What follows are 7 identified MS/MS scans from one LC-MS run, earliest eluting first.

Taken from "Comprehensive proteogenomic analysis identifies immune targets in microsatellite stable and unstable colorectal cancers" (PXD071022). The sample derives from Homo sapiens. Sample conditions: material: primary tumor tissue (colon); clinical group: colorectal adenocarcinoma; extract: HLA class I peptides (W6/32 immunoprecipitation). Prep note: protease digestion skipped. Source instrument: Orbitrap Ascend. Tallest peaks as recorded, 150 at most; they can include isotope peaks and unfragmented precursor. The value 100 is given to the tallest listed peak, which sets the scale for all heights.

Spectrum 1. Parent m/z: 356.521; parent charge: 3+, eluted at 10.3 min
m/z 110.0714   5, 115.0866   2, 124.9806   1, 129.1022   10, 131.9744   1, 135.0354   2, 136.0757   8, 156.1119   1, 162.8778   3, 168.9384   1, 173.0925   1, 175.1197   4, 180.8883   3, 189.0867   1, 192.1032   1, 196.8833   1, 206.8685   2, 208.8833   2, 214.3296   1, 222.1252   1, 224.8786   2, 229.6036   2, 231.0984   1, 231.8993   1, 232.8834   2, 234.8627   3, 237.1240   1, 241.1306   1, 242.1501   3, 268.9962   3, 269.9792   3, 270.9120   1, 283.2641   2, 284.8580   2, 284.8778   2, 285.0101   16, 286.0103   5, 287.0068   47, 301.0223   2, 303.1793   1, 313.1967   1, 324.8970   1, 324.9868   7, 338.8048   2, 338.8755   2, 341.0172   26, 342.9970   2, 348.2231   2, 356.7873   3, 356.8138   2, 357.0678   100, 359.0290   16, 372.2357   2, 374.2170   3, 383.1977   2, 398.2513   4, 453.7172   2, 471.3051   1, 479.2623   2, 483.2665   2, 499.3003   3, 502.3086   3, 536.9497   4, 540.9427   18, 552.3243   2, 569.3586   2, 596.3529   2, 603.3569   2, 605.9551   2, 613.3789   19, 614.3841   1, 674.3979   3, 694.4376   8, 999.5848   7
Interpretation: YTEATKAQR [highly likely]
Chemical formula: C45H74N14O16 | Protein's organism: Homo sapiens
Assigned peaks: 136.0757 Y immonium, 175.1197 y1, 237.1240 a2, 303.1793 y2, 374.2170 y3, 383.1977 b7++, 502.3086 y4, 603.3569 y5, 674.3979 y6

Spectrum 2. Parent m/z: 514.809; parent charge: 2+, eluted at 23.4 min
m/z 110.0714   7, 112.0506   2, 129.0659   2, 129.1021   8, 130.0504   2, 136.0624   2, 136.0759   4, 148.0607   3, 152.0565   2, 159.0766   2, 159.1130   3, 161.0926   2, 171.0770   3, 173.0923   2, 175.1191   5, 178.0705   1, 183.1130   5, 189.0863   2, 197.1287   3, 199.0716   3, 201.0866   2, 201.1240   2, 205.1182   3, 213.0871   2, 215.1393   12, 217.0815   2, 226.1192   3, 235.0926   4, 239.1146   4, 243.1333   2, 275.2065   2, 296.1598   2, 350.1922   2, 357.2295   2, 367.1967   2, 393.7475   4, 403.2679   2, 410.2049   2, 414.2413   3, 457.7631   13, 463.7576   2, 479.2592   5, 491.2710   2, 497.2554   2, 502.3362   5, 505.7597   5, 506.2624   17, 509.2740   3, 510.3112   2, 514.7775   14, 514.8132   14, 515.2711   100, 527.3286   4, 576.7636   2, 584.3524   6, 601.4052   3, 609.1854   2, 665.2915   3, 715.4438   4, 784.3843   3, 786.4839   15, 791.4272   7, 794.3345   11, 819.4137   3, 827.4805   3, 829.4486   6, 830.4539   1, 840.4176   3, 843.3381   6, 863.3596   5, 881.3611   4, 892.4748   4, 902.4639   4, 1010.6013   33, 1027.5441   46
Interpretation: EIANVVQKK [almost certain]
Chemical formula: C45H81N13O14 | Protein's organism: Homo sapiens
Assigned peaks: 129.1021 y1-H2O, 215.1393 a2, 243.1333 b2, 275.2065 y2, 296.1598 b3-H2O, 393.7475 y7++, 403.2679 y3, 410.2049 b4-H2O, 502.3362 y4, 509.2740 b5-H2O, 514.8132 precursor++, 601.4052 y5, 715.4438 y6, 786.4839 y7

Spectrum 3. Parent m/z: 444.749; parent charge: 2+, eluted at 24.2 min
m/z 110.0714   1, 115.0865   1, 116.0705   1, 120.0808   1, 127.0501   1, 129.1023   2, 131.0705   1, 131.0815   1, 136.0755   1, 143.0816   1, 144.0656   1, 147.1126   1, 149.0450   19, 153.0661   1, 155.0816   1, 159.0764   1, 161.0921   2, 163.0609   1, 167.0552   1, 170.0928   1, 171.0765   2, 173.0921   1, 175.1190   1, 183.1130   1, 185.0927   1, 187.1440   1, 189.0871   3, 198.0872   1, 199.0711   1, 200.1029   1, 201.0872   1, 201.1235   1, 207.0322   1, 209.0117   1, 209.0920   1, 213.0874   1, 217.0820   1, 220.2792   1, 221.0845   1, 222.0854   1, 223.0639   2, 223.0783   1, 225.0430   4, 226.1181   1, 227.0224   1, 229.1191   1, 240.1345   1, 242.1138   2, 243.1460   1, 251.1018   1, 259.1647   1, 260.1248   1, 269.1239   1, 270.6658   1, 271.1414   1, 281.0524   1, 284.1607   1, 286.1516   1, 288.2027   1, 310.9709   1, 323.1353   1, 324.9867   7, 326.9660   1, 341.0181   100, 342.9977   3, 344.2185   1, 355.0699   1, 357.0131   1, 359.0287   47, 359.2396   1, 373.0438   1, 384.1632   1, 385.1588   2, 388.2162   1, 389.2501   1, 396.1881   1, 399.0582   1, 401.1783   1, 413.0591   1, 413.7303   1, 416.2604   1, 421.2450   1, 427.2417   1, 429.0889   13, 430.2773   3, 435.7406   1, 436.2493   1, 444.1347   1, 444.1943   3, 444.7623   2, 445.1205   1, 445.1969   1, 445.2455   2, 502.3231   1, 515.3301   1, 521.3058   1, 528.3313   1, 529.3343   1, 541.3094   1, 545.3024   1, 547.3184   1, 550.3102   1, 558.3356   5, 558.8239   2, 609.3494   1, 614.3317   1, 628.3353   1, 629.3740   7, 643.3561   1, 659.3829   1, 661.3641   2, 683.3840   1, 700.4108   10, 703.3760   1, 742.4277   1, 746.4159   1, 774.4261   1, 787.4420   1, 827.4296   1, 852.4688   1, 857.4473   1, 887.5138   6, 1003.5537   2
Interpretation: TSAAQAALR [highly likely]
Chemical formula: C36H65N13O13 | Protein's organism: Homo sapiens
Assigned peaks: 161.0921 a2, 171.0765 b2-H2O, 175.1190 y1, 189.0871 b2, 242.1138 b3-H2O, 260.1248 b3, 288.2027 y2, 359.2396 y3, 430.2773 y4, 435.7406 precursor-H2O++, 541.3094 y5-NH3, 558.3356 y5, 629.3740 y6, 683.3840 y7-NH3, 700.4108 y7, 787.4420 y8

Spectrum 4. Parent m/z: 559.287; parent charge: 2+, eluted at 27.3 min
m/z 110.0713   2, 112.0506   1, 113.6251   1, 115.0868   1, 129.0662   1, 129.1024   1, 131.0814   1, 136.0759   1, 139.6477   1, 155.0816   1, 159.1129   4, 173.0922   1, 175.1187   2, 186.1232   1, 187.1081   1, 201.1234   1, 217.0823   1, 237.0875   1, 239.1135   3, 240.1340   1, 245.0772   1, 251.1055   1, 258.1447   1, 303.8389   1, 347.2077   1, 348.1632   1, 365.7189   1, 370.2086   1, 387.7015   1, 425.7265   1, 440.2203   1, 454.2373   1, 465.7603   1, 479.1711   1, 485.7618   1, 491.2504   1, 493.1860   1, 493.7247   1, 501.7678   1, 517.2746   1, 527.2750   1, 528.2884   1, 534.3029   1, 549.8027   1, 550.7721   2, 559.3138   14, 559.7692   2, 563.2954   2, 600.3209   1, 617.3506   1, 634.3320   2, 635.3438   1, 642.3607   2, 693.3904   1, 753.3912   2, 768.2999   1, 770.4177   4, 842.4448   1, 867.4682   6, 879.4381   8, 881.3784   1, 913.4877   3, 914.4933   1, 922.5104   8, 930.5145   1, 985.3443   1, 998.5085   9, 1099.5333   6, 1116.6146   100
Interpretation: KERLDQPMT [highly likely]
Chemical formula: C46H80N14O16S | Protein's organism: Homo sapiens
Assigned peaks: 240.1340 b2-H2O, 251.1055 y2, 258.1447 b2, 348.1632 y3, 425.7265 b7-NH3++, 491.2504 b8-NH3++, 550.7721 precursor-NH3++, 642.3607 b5, 753.3912 b6-NH3, 770.4177 b6, 867.4682 b7, 998.5085 b8

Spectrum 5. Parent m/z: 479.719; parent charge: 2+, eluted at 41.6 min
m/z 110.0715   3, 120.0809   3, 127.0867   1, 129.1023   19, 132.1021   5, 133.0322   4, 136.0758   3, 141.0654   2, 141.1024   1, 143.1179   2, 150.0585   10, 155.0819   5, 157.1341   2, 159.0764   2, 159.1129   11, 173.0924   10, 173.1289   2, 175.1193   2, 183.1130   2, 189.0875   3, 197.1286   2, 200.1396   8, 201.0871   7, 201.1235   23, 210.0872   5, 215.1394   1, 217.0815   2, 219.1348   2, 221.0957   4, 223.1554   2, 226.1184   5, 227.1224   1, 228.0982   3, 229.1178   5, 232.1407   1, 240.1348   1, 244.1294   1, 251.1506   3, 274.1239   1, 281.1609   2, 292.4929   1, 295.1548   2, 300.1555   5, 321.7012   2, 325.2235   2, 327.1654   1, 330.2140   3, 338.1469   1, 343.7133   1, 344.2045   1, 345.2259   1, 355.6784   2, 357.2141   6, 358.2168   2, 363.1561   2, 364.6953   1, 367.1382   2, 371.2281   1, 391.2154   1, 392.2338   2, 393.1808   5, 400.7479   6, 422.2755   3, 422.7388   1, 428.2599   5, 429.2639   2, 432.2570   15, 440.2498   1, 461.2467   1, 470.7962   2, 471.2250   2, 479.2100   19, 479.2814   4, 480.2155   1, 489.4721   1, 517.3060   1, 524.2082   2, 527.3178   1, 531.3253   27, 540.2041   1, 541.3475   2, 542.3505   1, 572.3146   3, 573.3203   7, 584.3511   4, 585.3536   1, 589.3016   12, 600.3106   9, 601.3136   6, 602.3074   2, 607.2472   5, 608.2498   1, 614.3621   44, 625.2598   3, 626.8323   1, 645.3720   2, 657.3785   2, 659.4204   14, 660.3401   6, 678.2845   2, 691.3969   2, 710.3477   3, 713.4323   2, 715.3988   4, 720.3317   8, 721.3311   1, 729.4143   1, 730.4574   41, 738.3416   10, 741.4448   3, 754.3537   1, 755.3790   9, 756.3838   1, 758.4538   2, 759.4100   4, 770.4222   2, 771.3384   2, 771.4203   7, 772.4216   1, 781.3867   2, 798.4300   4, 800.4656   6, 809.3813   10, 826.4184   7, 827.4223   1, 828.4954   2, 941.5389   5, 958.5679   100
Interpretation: AEHGETLAM [highly likely]
Chemical formula: C39H63N11O15S
Assigned peaks: 110.0715 H immonium, 150.0585 y1, 173.0924 a2, 201.0871 b2, 221.0957 y2, 338.1469 b3, 524.2082 b5, 607.2472 b6-H2O, 608.2498 b6-H2O iso1, 625.2598 b6, 710.3477 a7, 720.3317 b7-H2O, 721.3311 b7-H2O iso1, 738.3416 b7, 781.3867 a8, 809.3813 b8

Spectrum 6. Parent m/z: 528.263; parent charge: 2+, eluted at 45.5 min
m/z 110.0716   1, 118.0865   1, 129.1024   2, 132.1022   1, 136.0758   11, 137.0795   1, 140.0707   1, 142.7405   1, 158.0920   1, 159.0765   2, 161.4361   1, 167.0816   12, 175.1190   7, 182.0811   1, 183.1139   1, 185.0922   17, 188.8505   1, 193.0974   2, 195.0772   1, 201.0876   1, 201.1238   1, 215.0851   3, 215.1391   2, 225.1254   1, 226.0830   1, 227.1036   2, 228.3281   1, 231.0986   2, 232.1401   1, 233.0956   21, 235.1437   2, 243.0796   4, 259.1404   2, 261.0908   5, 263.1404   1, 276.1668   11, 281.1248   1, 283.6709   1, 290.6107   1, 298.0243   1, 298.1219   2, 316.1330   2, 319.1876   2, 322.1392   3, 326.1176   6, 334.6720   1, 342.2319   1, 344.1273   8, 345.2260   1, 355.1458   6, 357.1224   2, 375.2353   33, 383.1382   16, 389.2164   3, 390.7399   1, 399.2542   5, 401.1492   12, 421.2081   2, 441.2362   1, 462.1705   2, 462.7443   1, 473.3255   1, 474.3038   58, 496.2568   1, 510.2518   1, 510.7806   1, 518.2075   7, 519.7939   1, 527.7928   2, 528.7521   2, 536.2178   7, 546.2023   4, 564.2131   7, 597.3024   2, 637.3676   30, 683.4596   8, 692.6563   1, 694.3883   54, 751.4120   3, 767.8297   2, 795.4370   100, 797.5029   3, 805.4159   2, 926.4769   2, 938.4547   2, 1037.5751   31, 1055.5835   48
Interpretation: EMTGYVVTR [almost certain]
Chemical formula: C45H74N12O15S
Assigned peaks: 136.0758 Y immonium, 137.0795 Y immonium iso1, 158.0920 y1-NH3, 159.0765 internal-TG, 175.1190 y1, 183.1139 internal-VT-H2O, 201.1238 internal-VT, 233.0956 a2, 235.1437 internal-YV-CO, 243.0796 b2-H2O, 259.1404 y2-NH3, 261.0908 b2, 263.1404 internal-YV, 276.1668 y2, 319.1876 y5++, 322.1392 internal-TGY, 344.1273 b3-H2O, 375.2353 y3, 389.2164 y7-H2O++, 401.1492 b4-H2O, 421.2081 internal-TGYV, 474.3038 y4, 564.2131 b5-H2O, 637.3676 y5, 694.3883 y6, 795.4370 y7, 926.4769 y8

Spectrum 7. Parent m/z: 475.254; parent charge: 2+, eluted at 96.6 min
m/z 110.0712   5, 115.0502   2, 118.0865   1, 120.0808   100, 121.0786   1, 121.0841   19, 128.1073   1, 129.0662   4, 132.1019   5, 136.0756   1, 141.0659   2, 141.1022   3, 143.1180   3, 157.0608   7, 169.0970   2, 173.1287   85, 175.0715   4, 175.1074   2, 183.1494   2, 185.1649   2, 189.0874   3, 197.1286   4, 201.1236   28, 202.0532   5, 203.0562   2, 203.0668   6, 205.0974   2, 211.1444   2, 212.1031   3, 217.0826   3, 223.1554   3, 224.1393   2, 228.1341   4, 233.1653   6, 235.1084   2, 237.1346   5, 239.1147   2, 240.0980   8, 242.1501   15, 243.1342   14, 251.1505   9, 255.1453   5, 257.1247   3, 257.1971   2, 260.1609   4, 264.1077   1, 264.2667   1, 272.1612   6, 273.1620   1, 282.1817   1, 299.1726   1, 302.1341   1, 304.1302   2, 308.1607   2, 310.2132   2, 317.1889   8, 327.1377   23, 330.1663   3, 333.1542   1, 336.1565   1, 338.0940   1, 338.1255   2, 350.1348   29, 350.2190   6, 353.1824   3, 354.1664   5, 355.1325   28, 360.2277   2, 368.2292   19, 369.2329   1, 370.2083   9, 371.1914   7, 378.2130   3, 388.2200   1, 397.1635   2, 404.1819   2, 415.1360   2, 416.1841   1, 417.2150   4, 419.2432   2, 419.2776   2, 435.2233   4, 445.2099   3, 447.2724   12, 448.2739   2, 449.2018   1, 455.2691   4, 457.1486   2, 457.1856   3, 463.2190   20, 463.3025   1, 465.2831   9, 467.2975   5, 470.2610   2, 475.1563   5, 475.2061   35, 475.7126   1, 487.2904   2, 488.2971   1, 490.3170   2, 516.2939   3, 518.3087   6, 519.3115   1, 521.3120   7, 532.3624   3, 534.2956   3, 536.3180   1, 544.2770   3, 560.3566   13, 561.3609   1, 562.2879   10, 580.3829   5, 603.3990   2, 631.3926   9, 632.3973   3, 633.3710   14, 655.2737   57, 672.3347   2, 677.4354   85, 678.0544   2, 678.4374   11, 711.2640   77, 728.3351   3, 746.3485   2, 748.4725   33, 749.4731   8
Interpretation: SDFLVQQL [almost certain]
Chemical formula: C43H68N10O14 | Protein's organism: Homo sapiens
Assigned peaks: 120.0808 F immonium, 121.0841 F immonium iso1, 132.1019 y1, 175.0715 a2, 203.0668 b2, 242.1501 y2-H2O, 243.1342 y2-NH3, 260.1609 y2, 350.1348 b3, 360.2277 internal-FLV, 370.2083 y3-H2O, 371.1914 y3-NH3, 388.2200 y3, 435.2233 a4, 445.2099 b4-H2O, 463.2190 b4, 470.2610 y4-NH3, 487.2904 y4, 488.2971 y4 iso1, 534.2956 a5, 544.2770 b5-H2O, 562.2879 b5, 672.3347 b6-H2O